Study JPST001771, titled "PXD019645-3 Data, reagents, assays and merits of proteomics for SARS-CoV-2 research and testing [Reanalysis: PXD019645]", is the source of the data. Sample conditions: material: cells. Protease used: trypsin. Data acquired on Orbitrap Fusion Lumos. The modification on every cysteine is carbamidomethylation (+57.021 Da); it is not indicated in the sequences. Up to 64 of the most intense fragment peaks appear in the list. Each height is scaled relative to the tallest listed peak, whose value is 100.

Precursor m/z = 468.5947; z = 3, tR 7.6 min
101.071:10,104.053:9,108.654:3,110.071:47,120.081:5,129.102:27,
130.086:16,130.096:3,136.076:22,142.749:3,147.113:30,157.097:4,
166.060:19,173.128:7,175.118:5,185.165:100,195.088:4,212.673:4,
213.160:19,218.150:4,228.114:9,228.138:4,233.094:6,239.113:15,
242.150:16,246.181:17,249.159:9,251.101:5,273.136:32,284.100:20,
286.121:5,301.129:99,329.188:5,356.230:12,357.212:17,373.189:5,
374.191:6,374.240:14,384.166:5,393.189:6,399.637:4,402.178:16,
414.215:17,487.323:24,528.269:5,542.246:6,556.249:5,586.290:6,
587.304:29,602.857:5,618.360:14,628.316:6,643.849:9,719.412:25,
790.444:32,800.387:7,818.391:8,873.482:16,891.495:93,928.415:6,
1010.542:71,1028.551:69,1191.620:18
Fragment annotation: 101.071 = Q immonium, 104.053 = M immonium, 110.071 = H immonium, 129.102 = y1-H2O+, 130.086 = y1-NH3+, 136.076 = Y immonium, 147.113 = y1+, 185.165 = a2+, 213.160 = b2+, 233.094 = int TM, 239.113 = int HT, 242.150 = int LQ, 246.181 = y2+, 273.136 = int YH-CO, 301.129 = int YH, 356.230 = y3-H2O+, 357.212 = y3-NH3+, 373.189 = int MLQ, 374.240 = y3+, 384.166 = int YHT-H2O, 402.178 = int YHT, 414.215 = int IYH, 487.323 = y4+, 587.304 = y10-H2O++, 618.360 = y5+, 643.849 = y11-H2O++, 719.412 = y6+, 790.444 = y7+, 873.482 = y8-H2O+, 891.495 = y8+, 1010.542 = y9-H2O+, 1028.551 = y9+, 1191.620 = y10+
Candidates:
* VIYHTATMLQVK: near certain, 99%
Mods: none
Elemental formula: C64H106N16O17S
Theoretical neutral mass: 1402.7643 Da
Precursor mass error: -1.4 ppm
Share of listed intensity explained: 84%
Cleavages seen: 10 of 11